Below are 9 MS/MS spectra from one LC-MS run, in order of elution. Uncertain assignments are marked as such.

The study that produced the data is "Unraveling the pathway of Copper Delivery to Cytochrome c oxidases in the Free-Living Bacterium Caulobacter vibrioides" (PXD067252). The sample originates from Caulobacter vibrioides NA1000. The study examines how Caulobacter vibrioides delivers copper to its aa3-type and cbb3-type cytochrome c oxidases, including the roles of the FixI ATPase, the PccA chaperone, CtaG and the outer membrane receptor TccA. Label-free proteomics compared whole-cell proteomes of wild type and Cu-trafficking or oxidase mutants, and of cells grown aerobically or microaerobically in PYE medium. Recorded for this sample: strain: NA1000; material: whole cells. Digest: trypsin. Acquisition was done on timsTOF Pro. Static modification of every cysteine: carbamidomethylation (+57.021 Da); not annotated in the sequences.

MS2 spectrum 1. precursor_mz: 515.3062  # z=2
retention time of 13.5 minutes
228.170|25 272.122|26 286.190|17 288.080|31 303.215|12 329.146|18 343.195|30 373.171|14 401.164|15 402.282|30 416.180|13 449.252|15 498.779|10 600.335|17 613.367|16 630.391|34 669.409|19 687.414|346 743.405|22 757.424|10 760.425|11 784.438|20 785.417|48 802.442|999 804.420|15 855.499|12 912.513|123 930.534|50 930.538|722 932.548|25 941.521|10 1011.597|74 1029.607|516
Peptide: VKDGDLVKR (99%)
Theoretical neutral mass: 1028.5978 Da; Organism: Caulobacter vibrioides; Measured neutral mass: 1028.598 Da
Marked peaks: 228.170 b2 | 286.190 y2-17 | 288.080 internal DGD | 303.215 y2 | 343.195 b3 | 401.164 internal DGDL | 402.282 y3 | 416.180 internal KDGD | 613.367 y5-17 | 630.391 y5 | 669.409 y6-18 | 687.414 y6 | 784.438 y7-18 | 785.417 y7-17 | 802.442 y7 | 855.499 b8 | 912.513 y8-18 | 930.538 y8 | 1029.607 prec

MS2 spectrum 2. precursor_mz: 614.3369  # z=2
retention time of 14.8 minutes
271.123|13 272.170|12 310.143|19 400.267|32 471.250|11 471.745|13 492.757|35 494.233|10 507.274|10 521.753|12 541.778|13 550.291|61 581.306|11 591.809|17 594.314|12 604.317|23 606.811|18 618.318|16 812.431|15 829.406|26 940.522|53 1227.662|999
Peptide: MRPLTNDRPK (90%)
Theoretical neutral mass: 1226.6554 Da; Organism: Caulobacter vibrioides; Measured neutral mass: 1226.659 Da
Marked peaks: 271.123 b2-17 | 400.267 y3 | 492.757 b8^2 | 940.522 y8 | 1227.662 prec

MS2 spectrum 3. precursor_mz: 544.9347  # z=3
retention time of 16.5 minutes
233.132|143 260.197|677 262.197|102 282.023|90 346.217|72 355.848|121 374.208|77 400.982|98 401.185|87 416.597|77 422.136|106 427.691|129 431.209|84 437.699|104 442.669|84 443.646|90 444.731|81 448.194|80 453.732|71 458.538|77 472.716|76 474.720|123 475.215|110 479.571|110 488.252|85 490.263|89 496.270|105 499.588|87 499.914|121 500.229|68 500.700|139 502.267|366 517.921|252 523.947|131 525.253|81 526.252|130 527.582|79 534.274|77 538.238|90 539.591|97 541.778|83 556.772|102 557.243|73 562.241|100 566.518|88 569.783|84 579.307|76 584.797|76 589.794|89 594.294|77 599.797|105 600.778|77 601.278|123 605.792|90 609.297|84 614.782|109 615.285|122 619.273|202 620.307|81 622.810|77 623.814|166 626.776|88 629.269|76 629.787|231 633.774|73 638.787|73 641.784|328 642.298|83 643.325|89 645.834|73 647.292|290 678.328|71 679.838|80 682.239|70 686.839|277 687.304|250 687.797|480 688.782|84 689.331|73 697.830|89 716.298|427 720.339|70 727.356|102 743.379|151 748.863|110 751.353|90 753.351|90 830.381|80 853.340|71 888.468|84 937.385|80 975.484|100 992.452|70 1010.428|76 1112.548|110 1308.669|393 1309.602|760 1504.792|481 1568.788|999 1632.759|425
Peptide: M(ox)LLM(ox)HSNNREDIK (99%)
Theoretical neutral mass: 1631.7760 Da; Organism: Caulobacter vibrioides; Measured neutral mass: 1631.782 Da
Marked peaks: 233.132 a2 | 260.197 y2 | 346.217 a3 | 374.208 b3 | 444.731 y7^2 | 488.252 y8^2 | 556.772 y9^2 | 629.787 b10^2 | 678.328 y11-17^2 | 686.839 y11^2 | 687.304 b11^2 | 743.379 y12^2 | 888.468 y7 | 975.484 y8 | 1112.548 y9 | 1308.669 y11-64 | 1309.602 b11-64

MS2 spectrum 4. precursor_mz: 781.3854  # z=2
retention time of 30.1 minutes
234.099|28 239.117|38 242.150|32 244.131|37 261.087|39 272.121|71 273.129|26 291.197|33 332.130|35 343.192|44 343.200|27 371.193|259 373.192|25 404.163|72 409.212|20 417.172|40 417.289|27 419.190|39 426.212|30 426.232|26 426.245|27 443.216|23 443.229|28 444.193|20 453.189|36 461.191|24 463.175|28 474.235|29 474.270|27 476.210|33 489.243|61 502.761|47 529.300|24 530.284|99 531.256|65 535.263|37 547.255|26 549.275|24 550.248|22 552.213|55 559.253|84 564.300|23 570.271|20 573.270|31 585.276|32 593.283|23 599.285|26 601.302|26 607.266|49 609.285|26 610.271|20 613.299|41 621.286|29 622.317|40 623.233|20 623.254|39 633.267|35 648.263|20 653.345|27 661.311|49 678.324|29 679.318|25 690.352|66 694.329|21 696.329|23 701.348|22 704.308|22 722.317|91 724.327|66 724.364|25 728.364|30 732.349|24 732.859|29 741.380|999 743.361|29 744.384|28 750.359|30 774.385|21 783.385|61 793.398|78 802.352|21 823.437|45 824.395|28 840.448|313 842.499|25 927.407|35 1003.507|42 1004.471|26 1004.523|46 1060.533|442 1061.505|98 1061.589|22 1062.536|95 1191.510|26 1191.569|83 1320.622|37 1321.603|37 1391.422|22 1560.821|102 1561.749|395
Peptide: VAAEMGYVPNHFAR (99%)
Theoretical neutral mass: 1560.7507 Da; Organism: Caulobacter vibrioides; Measured neutral mass: 1560.756 Da
Marked peaks: 242.150 b3 | 332.130 internal AEM | 343.200 a4 | 371.193 b4 | 474.235 internal YVPN | 530.284 y4 | 531.256 a6 | 559.253 b6 | 585.276 b11^2 | 694.329 b13^2 | 696.329 y12^2 | 704.308 b7-18 | 722.317 b7 | 741.380 y6 | 840.448 y7 | 1003.507 y8 | 1060.533 y9 | 1191.569 y10 | 1320.622 y11 | 1561.749 prec

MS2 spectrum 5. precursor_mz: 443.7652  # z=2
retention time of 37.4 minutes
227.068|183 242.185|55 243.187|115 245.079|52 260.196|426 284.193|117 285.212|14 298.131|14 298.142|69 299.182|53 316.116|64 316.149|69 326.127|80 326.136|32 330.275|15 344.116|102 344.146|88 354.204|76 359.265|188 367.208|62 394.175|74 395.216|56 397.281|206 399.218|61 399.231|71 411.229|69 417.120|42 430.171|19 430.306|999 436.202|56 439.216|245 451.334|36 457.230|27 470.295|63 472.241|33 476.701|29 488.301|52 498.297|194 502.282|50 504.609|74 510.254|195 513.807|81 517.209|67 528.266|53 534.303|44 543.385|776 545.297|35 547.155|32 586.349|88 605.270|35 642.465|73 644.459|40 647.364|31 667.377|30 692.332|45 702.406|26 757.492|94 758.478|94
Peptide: EDVLAVLK (99%)
Theoretical neutral mass: 885.5171 Da; Organism: Caulobacter vibrioides; Measured neutral mass: 885.516 Da
Marked peaks: 227.068 b2-18 | 242.185 y2-18 | 245.079 b2 | 260.196 y2 | 316.149 a3 | 326.136 b3-18 | 344.146 b3 | 359.265 y3 | 397.281 internal LAVL | 430.306 y4 | 439.216 b4-18 | 457.230 b4 | 510.254 b5-18 | 528.266 b5 | 543.385 y5 | 642.465 y6 | 757.492 y7

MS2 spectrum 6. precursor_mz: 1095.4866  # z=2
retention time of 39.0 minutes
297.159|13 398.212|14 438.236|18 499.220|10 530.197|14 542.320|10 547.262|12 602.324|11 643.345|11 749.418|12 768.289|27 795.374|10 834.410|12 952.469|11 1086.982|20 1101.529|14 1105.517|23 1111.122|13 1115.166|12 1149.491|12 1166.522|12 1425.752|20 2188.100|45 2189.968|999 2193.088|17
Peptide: DMYDKDLDGIWVEGDAGYK (60%); else other (40%)
Measured neutral mass: 2188.959 Da
Marked peaks: 438.236 y4 | 768.289 b6 | 1086.982 prec-17^2 | 1149.491 b10-17 | 1166.522 b10 | 2189.968 prec

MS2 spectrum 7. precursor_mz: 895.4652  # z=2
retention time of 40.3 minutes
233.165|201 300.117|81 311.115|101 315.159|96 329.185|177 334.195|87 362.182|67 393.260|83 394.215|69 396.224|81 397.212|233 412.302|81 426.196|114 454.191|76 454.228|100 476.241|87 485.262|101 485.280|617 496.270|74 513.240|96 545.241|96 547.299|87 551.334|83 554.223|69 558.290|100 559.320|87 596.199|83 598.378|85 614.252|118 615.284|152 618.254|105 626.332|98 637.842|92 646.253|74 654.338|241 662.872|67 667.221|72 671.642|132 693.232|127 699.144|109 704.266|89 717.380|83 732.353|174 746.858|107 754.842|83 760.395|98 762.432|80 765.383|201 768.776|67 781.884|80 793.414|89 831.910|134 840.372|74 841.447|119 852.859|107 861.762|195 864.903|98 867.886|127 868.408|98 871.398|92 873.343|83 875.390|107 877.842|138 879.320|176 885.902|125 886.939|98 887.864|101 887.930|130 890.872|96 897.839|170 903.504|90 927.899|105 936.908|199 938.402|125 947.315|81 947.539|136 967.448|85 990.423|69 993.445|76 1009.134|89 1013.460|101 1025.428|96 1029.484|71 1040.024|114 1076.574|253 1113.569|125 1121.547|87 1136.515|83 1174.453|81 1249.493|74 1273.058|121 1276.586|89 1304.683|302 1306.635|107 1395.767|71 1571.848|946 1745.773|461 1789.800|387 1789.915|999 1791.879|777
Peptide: M(ox)APGIEVESVYIPGVGR (99%)
Theoretical neutral mass: 1788.9080 Da; Organism: Caulobacter vibrioides; Measured neutral mass: 1788.916 Da
Marked peaks: 485.280 y5 | 598.378 y6 | 615.284 b6 | 886.939 prec-17^2 | 947.539 y9 | 1029.484 b10 | 1076.574 y10 | 1304.683 y12 | 1571.848 y15 | 1789.915 prec

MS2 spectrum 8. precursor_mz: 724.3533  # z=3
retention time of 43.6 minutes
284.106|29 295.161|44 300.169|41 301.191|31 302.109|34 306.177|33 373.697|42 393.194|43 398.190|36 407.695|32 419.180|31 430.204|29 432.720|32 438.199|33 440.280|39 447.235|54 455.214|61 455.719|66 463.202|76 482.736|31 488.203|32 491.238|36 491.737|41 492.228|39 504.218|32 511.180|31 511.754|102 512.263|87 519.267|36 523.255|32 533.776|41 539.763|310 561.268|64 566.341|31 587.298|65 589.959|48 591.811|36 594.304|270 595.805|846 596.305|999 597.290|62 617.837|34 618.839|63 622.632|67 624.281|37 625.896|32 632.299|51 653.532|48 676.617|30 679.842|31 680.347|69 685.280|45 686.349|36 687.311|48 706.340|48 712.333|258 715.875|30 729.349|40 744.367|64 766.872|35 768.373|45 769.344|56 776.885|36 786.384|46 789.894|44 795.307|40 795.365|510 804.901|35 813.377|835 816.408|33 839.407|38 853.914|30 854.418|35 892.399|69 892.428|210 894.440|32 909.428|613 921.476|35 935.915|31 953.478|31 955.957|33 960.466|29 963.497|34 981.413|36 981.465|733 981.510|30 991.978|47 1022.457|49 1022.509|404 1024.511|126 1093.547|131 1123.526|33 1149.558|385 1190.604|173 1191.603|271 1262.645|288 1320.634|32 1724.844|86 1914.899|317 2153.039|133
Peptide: KYEYGATPAPAIWEFWNK (50%); else KYEFGSTPAPAIWEFWNK (40%)
Another sequence also explains some of the peaks.
Measured neutral mass: 2170.038 Da
Marked peaks (first sequence): 300.169 internal IW | 398.190 b7-18^2 | 430.204 y3-17 | 447.235 y3 | 455.214 y6^2 | 455.719 b8^2 | 491.238 b9^2 | 491.737 b9^2 M+1 | 511.754 y7^2 | 539.763 b10^2 | 587.298 y9-17^2 | 594.304 y4 | 595.805 y9^2 | 596.305 y9^2 M+1 | 679.842 y11^2 | 712.333 b6 | 744.367 internal PAIWEF | 795.365 b7-18 | 813.377 b7 | 853.914 b15-18^2 | 854.418 b15-17^2 | 892.399 y6-17 | 892.428 b8-18 | 909.428 y6 | 953.478 a9 | 955.957 b16^2 | 981.465 b9 | 1022.509 y7 | 1093.547 y8 | 1149.558 b11 | 1190.604 y9 | 1262.645 b12 | 1724.844 b15

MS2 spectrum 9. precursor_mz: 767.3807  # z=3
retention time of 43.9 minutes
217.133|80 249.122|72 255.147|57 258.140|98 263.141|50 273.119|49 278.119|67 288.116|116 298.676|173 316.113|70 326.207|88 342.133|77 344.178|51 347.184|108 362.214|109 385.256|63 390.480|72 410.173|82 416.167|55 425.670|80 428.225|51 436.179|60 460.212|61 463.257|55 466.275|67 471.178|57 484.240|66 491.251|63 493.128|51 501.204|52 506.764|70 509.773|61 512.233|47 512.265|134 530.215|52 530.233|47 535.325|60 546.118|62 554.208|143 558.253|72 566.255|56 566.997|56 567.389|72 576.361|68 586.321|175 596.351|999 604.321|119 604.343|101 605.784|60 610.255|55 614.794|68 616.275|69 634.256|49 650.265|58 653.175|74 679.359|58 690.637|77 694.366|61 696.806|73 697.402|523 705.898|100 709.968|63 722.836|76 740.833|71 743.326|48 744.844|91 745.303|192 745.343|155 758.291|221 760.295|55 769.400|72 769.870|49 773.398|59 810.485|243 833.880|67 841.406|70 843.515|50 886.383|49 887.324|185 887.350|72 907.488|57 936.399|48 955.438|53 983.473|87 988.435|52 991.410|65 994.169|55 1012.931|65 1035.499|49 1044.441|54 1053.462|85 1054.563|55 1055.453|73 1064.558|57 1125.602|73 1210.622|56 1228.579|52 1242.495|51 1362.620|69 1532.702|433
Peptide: LTFELPDEETADELTPNLPR (90%)
Theoretical neutral mass: 2299.1220 Da; Organism: Caulobacter vibrioides; Measured neutral mass: 2299.120 Da
Marked peaks: 255.147 y2-17 | 298.676 y5^2 | 316.113 internal ADE | 342.133 internal PDE | 362.214 b3 | 385.256 y3 | 463.257 a4 | 491.251 b4 | 586.321 b5-18 | 596.351 y5 | 604.343 b5 | 697.402 y6 | 810.485 y7 | 1054.563 y9 | 1125.602 y10 | 1228.579 b11-18